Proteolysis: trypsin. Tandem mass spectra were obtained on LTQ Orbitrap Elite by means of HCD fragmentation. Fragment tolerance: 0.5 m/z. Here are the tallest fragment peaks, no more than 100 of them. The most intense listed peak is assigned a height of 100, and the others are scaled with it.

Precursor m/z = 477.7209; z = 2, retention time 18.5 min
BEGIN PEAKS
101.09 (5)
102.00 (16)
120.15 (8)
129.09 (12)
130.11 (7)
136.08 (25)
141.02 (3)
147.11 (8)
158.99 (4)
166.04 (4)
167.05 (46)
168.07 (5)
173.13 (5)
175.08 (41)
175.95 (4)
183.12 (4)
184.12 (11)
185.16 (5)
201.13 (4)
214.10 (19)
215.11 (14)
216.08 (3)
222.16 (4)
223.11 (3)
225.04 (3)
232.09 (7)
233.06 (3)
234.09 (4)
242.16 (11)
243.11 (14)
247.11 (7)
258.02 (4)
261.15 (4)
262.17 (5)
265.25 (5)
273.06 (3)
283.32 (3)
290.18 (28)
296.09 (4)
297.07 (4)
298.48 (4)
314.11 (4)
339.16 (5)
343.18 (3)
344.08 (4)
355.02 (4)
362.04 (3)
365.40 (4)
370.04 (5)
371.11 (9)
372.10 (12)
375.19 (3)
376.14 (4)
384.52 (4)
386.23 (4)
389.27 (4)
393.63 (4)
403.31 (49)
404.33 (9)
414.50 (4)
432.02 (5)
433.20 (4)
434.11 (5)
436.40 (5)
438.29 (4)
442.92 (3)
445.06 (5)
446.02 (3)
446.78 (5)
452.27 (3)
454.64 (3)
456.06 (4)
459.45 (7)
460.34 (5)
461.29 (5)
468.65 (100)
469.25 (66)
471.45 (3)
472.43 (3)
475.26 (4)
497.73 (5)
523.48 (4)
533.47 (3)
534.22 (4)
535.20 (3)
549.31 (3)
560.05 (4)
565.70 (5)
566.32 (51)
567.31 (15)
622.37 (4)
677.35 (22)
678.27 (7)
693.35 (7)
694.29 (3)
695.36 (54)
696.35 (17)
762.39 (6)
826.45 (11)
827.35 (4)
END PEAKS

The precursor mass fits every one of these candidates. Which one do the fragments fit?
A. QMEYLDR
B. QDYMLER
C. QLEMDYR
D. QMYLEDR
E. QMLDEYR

A = QMEYLDR. b and y ions with a match: 8 for A, 2 for B, 4 for C, 4 for D and 3 for E.

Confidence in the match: 0.99
Peak assignments: 101.09 a1 | 136.08 immonium Y | 175.08 y1 | 232.09 a2 | 242.16 b2-H2O | 243.11 b2-NH3 | 290.18 y2 | 371.11 b3-H2O | 372.10 b3-NH3 | 386.23 y3-NH3 | 389.27 b3 | 403.31 y3 | 404.33 y3 iso1 | 468.65 parent-H2O++ | 534.22 b4-H2O | 549.31 y4-NH3 | 566.32 y4 | 567.31 y4 iso1 | 677.35 y5-H2O | 695.36 y5 | 696.35 y5 iso1 | 762.39 b6-H2O | 826.45 y6 | 827.35 y6 iso1